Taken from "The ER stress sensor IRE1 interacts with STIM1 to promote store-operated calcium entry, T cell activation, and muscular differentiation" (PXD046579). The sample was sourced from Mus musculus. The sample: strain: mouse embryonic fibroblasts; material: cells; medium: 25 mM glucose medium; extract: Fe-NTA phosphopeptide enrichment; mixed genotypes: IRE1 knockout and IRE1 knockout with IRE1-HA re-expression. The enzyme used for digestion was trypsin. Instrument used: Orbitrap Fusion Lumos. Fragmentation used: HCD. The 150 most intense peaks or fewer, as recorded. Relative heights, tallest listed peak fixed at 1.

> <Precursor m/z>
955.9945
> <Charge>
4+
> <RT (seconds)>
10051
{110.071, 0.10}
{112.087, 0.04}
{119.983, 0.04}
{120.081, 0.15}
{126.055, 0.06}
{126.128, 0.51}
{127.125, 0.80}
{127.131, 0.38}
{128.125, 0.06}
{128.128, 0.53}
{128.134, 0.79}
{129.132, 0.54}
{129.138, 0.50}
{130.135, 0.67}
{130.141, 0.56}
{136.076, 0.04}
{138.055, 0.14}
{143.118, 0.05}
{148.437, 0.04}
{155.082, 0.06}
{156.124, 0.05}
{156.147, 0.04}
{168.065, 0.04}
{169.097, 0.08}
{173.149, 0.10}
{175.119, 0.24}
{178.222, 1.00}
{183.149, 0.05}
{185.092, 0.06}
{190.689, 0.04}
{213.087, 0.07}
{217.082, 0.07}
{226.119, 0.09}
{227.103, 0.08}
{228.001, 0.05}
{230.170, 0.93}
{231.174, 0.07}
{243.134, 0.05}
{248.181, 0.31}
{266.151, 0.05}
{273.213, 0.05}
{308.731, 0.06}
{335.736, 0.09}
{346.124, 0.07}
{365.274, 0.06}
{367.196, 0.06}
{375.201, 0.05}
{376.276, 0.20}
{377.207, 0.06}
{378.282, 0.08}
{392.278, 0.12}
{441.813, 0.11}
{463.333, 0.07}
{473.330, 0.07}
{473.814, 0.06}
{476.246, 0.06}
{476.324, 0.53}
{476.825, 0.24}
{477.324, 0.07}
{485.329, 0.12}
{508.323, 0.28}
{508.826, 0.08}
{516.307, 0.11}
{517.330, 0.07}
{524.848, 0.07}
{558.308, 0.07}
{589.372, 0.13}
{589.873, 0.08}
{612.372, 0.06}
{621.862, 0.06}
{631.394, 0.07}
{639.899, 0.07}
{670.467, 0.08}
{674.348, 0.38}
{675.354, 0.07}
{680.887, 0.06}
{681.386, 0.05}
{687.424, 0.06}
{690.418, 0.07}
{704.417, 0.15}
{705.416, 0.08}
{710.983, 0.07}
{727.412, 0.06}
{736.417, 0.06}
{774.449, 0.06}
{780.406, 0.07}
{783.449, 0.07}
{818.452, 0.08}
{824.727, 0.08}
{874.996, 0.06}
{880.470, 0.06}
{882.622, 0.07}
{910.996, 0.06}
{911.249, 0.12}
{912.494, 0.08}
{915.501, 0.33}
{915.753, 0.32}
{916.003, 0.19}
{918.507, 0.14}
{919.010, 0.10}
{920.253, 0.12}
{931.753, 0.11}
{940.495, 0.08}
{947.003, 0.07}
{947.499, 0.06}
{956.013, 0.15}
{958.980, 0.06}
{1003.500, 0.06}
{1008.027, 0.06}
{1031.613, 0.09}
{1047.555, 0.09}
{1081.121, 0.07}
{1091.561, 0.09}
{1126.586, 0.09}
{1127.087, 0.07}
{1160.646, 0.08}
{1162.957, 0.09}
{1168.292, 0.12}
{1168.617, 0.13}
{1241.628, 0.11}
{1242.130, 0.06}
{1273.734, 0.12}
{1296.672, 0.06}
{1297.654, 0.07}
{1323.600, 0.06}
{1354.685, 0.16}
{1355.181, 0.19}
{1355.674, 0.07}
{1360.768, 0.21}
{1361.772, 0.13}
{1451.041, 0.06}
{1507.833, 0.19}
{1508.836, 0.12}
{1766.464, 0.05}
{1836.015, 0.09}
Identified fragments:
175.119: y1 +R
375.201: y3 +AE
476.246: y4 +T
674.348: y6 +PT
1031.613: y7 +K(tmt)
516.307: y7²⁺
1160.646: y8 +E
1273.734: y9 +L
1360.768: y10 +S
680.887: y10²⁺
1507.833: y11 +F
818.452: y12²⁺ +Q
874.996: y13²⁺ +L
1836.015: y14 +S
918.507: y14²⁺
1047.555: y16²⁺ +EE
1126.586: y18²⁺ +AS
1241.628: y20²⁺ +TE
1354.685: y22²⁺ +PE
377.207: b1 +(tmt)-M(ox)
473.814: b4²⁺ +K(tmt)LV
1297.654: y21-NH3²⁺
670.467: b2-CH4SO
882.622: b4-CH4SO
508.323: b5-H3PO4²⁺
736.417: b9-H3PO4²⁺
346.124: int(SEE)
687.424: int(SLEK(tmt))
112.087: immonium R-NH3
120.081: immonium F
230.170: cleaved tag
126.128: tag reporter
127.125: tag reporter
127.131: tag reporter
128.125: tag reporter
128.128: tag reporter
128.134: tag reporter
129.132: tag reporter
129.138: tag reporter
130.135: tag reporter
130.141: tag reporter
231.174: cleaved tag iso1
508.826: b5-H3PO4²⁺ iso1
675.354: y6 iso1
681.386: y10²⁺ iso1
919.010: y14²⁺ iso1
1127.087: y18²⁺ iso1
1242.130: y20²⁺ iso1
1355.181: y22²⁺ iso1
1355.674: y22²⁺ iso2
1361.772: y10 iso1
1508.836: y11 iso1
Putative peptide: (tmt)-M(ox)K(tmt)LVS(ph)PETEASEESLQFSLEK(tmt)PTTAER - very high, 99%
Chemical formula: C154[13C]12H274N36[15N]3O58PS
Monoisotopic mass: 3819.9462 Da
Intensity explained: 55%